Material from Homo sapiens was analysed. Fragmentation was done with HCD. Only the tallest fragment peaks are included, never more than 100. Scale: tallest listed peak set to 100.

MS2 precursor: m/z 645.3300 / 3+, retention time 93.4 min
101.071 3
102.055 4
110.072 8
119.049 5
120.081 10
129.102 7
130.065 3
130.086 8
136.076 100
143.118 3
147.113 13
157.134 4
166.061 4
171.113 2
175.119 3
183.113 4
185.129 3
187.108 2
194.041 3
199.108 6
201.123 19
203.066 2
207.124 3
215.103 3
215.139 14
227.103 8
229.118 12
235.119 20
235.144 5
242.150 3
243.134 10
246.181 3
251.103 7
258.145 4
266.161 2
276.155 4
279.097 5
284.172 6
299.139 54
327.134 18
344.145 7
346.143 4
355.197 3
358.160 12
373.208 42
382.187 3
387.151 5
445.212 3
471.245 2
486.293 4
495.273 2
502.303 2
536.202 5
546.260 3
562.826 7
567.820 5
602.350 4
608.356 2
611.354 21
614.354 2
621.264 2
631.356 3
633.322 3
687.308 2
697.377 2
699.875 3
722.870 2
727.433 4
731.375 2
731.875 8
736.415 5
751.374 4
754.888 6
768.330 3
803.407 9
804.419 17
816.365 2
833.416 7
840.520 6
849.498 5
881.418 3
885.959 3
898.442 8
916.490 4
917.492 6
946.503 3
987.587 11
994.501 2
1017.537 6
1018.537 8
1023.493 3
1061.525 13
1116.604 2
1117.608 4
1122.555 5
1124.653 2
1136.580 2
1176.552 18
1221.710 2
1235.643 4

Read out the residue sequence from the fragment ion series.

The precursor's neutral mass is 1932.968 Da, given m/z 645.3300 and charge 3+.

y series (read from the C-terminus; start 19.018, water plus a proton):
y1 147.113: +128.095 = K
y2 276.155: +129.042 = E
y3 373.208: +97.053 = P
y4 486.293: +113.085 = L/I
y5 614.354: +128.061 = Q
y6 727.433: +113.079 = L/I
y7 840.520: +113.087 = L/I
y8 987.587: +147.067 = F
y9 1124.653: +137.066 = H
y10 1221.710: +97.057 = P
Beyond the last y ion, up to the whole peptide (MH+): 712.27 = a stretch that the mass alone does not identify

From these steps alone: <gap 712.27>PHFLLQLPEK. Each L may be isoleucine.

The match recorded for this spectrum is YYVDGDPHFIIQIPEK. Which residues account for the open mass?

Gap 712.27 -> YYVDGD (712.270)
Calculated mass 1932.962 Da; observed 1932.968 Da.

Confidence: 0.99
Fragment ions:
147.113  y1
276.155  y2
373.208  y3
187.108  y3(2+)
486.293  y4
614.354  y5
727.433  y6
840.520  y7
987.587  y8
1124.653  y9
562.826  y9(2+)
1221.710  y10
611.354  y10(2+)
697.377  y12(2+)
754.888  y13(2+)
804.419  y14(2+)
885.959  y15(2+)
327.134  b2
129.102  y1-H2O
130.086  y1-NH3
258.145  y2-H2O
355.197  y3-H2O
602.350  y10-H2O(2+)
299.139  a2
199.108  internal-PE-CO
207.124  internal-PH-CO
215.103  internal-VD
227.103  internal-PE
235.119  internal-PH
242.150  internal-IQ
382.187  internal-PHF
387.151  internal-VDGD
495.273  internal-PHFI
502.303  internal-FIIQ
608.356  internal-PHFII
736.415  internal-PHFIIQ
101.071  immonium Q
102.055  immonium E
110.072  immonium H
120.081  immonium F
136.076  immonium Y